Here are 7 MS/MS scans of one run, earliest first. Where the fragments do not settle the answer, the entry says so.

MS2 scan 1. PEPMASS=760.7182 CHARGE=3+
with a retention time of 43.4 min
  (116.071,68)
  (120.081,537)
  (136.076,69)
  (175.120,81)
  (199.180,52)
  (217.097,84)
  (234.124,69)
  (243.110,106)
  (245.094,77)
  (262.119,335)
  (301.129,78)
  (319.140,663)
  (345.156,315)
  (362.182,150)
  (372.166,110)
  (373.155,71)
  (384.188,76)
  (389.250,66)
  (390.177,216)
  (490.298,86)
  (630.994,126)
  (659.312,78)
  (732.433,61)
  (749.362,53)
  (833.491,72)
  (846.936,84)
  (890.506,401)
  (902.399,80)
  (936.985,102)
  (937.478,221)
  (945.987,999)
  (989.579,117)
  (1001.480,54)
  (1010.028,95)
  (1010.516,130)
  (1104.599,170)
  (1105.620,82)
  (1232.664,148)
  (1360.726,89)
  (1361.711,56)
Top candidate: FNGAPTANFQQ[Deamidated]DVGTKTTIRL
Probability correct: 0.75
Next best: FNGAPTANFQ[Deamidated]QDVGTKTTIRL (confidence 0.10)
The fragments leave the site open.
Assigned peaks (top candidate): y11 at 1232.664 | y12 at 1360.726 | y15++ at 846.936 | y17++ at 945.987 | y19++ at 1010.028 | b2 at 262.119 | b3 at 319.140 | b4 at 390.177 | b7 at 659.312 | y17-H2O++ at 936.985 | y17-NH3++ at 937.478 | b2-NH3 at 245.094 | b3-H2O at 301.129 | b4-H2O at 372.166 | b4-NH3 at 373.155 | b9-H2O at 902.399 | a2 at 234.124 | a4 at 362.182 | internal-NGA at 243.110 | internal-PTAN at 384.188 | immonium F at 120.081

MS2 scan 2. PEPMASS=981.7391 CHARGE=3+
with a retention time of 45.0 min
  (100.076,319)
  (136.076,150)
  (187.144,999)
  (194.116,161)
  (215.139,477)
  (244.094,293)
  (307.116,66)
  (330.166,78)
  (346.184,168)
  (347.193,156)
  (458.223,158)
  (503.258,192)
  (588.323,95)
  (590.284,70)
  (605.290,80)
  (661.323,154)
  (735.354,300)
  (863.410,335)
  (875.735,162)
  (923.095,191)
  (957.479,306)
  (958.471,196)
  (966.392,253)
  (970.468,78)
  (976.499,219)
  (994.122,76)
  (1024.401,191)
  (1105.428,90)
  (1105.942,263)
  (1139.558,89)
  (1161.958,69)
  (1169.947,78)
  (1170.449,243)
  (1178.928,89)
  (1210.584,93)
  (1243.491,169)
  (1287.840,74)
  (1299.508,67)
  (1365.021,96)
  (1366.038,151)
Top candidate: TIDQFEYDGC[Carbamidomethyl]DNC[Carbamidomethyl]DAYLQMKGN[Deamidated]RE
Probability correct: 0.75
Next best: TIDQFEYDGC[Carbamidomethyl]DNC[Carbamidomethyl]DAYLQ[Deamidated]MKGNRE (confidence 0.15)
The fragments leave the site open.
Assigned peaks (top candidate): y6 at 735.354 | y7 at 863.410 | y8 at 976.499 | y9 at 1139.558 | y10 at 1210.584 | y16++ at 966.392 | y18++ at 1105.428 | y19++ at 1169.947 | y20++ at 1243.491 | y22++ at 1365.021 | b2 at 215.139 | b3 at 330.166 | b4 at 458.223 | b5 at 605.290 | y8-H2O at 958.471 | a2 at 187.144 | internal-DQ at 244.094 | immonium Y at 136.076

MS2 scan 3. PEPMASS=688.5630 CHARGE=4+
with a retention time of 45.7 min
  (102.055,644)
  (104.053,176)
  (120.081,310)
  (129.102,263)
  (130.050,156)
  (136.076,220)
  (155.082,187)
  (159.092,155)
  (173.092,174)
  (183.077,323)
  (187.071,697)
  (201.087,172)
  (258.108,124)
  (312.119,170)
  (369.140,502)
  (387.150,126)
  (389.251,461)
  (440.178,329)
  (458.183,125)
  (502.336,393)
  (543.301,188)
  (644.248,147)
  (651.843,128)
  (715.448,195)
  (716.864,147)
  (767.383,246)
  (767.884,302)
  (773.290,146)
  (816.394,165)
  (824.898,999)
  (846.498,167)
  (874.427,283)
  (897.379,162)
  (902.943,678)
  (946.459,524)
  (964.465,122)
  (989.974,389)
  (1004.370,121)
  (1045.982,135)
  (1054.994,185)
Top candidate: EAEGAGEESSGVDTMTHNN[Deamidated]FWLKKI
Probability correct: 0.45
Next best: EAEGAGEESSGVDTMTHN[Deamidated]NFWLKKI (confidence 0.45)
The fragments leave the site open.
Assigned peaks (top candidate): y11++ at 716.864 | y12++ at 767.383 | y13++ at 824.898 | y14++ at 874.427 | y15++ at 902.943 | y16++ at 946.459 | y17++ at 989.974 | b2 at 201.087 | b4 at 387.150 | b5 at 458.183 | b7 at 644.248 | b8 at 773.290 | b11 at 1004.370 | y13-NH3++ at 816.394 | y18-NH3++ at 1045.982 | b2-H2O at 183.077 | b3-H2O at 312.119 | b4-H2O at 369.140 | b5-H2O at 440.178 | a1 at 102.055 | a2 at 173.092 | immonium M at 104.053 | immonium F at 120.081 | immonium W at 159.092 | y12++ iso1 at 767.884

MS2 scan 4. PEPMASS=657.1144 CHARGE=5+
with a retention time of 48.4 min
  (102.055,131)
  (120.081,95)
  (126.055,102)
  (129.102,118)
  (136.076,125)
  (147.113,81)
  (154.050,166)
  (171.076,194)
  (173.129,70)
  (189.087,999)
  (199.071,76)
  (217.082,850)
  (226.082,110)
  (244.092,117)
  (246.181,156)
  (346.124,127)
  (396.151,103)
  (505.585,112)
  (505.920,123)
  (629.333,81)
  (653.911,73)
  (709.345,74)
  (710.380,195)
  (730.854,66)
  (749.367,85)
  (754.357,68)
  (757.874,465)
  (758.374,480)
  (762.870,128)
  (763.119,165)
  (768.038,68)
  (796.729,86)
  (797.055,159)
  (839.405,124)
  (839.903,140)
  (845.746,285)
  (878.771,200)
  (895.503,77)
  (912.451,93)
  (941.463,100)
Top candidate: SEENSTVFSHLMKYPC[Carbamidomethyl]N[Deamidated]TFGKPHTEVKI
Probability correct: 0.45
Next best: SEEN[Deamidated]STVFSHLMKYPC[Carbamidomethyl]NTFGKPHTEVKI (confidence 0.35); SEENSTVFSHLMKYPC[Carbamidomethyl]NTFGKPHTEVKI via the M+1 peak (confidence 0.10)
Assigned peaks (top candidate): y20+++ at 796.729 | y21+++ at 845.746 | y22+++ at 878.771 | y23+++ at 912.451 | y24+++ at 941.463 | b2 at 217.082 | b3 at 346.124 | y13-NH3++ at 757.874 | b2-H2O at 199.071 | a2 at 189.087 | internal-EN-H2O at 226.082 | internal-EN at 244.092 | immonium E at 102.055 | immonium F at 120.081 | immonium Y at 136.076 | y13-NH3++ iso1 at 758.374

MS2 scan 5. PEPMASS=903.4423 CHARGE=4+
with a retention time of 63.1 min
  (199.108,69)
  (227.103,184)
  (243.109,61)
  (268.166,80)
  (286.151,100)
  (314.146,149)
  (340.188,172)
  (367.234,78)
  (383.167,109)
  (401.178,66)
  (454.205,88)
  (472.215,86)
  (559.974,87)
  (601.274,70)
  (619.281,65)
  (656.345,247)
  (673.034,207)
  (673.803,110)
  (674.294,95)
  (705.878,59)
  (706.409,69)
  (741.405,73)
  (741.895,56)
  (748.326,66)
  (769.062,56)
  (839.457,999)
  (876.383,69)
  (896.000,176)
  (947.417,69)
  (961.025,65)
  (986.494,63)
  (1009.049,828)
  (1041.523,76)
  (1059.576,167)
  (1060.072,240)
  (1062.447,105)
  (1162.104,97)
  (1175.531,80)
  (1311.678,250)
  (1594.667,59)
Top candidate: GGAGASAFEQADLNGM[Oxidation]TPELPVAVPSGPFRHEGLSK
Probability correct: 0.90
Assigned peaks: y12 at 1311.678 | y12++ at 656.345 | y13++ at 705.878 | y16++ at 839.457 | y16+++ at 559.974 | y17++ at 896.000 | y19++ at 1009.049 | y19+++ at 673.034 | y20++ at 1059.576 | b4 at 243.109 | b5 at 314.146 | b6 at 401.178 | b7 at 472.215 | b8 at 619.281 | b9 at 748.326 | b10 at 876.383 | b11 at 947.417 | b12 at 1062.447 | b13 at 1175.531 | b17 at 1594.667 | b6-H2O at 383.167 | b7-H2O at 454.205 | b8-H2O at 601.274 | a5 at 286.151 | internal-TP at 199.108 | internal-PE at 227.103 | internal-PVA at 268.166 | internal-PEL at 340.188 | internal-PVAV at 367.234 | y20++ iso1 at 1060.072

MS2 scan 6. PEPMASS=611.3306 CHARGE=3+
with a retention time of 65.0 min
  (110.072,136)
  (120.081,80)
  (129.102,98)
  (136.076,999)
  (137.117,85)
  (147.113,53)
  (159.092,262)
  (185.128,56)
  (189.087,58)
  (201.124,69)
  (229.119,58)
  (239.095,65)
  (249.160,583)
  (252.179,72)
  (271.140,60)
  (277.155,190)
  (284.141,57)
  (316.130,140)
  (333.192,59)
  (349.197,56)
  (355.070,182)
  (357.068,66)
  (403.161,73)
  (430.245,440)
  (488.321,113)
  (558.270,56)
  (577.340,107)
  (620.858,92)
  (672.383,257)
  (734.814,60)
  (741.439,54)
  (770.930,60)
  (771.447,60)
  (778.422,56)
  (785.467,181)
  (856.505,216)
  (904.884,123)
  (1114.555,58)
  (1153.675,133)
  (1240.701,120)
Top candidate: YLWESPSLAIKPWKN
Probability correct: 0.90
Assigned peaks: y5 at 672.383 | y6 at 785.467 | y7 at 856.505 | y10 at 1153.675 | y10++ at 577.340 | y11 at 1240.701 | y11++ at 620.858 | y13++ at 778.422 | b2 at 277.155 | a2 at 249.160 | internal-LA at 185.128 | internal-SL at 201.124 | internal-PW at 284.141 | internal-WE at 316.130 | internal-WES at 403.161 | immonium Y at 136.076 | immonium W at 159.092

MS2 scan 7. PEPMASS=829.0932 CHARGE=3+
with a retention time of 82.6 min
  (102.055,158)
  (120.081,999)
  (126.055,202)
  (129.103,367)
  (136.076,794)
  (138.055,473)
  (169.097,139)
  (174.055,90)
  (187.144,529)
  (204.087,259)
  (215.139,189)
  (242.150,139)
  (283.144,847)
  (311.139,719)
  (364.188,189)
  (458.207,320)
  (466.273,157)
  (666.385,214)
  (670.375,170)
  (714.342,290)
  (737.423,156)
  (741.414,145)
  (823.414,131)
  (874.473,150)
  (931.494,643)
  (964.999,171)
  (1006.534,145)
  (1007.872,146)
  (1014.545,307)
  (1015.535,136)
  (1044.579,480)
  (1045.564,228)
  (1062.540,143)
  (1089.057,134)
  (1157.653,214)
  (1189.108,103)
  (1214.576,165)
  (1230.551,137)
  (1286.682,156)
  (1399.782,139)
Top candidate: FYFVGDEDLLEIIGNSKN[Deamidated]VAKL
Probability correct: 0.30
Next best: FYFVGDEDLLEIIGN[Deamidated]SKNVAKL (confidence 0.25)
The fragments leave the site open.
Assigned peaks (top candidate): y19++ at 1014.545 | b2 at 311.139 | b3 at 458.207 | a2 at 283.144 | prec-NH3+++ at 823.414 | immonium E at 102.055 | immonium F at 120.081 | immonium Y at 136.076

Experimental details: This sample is of Homo sapiens origin. Conditions of this sample: strain: Jurkat; extract: K-GG peptide immunoprecipitation; method: SILAC triple labelling (light/medium/heavy), basic reversed-phase fractionation; fraction: basic reversed-phase fraction 6. MS2 fragmentation method: HCD.